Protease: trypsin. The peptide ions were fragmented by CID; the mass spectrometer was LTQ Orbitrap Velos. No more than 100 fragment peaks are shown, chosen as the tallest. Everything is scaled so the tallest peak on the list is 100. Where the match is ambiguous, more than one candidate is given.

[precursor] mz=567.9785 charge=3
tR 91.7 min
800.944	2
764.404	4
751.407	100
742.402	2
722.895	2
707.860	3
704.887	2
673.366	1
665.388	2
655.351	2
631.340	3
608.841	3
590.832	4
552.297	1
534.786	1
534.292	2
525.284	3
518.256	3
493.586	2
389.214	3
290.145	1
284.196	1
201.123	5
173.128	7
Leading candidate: TVGDLIQ[Deamidated]KTENELLK (tentative, 50%) or TVGDLIQKTEN[Deamidated]ELLK (speculative, 30%)
Localization is not certain.
Marked peaks, assuming the first:
mz,ion
552.297,y(9) 2+
608.841,y(10) 2+
665.388,y(11) 2+
722.895,y(12) 2+
751.407,y(13) 2+
800.944,y(14) 2+
201.123,b(2)
742.402,y(13)-H2O 2+
534.786,b(10)-H2O 2+
173.128,a(2)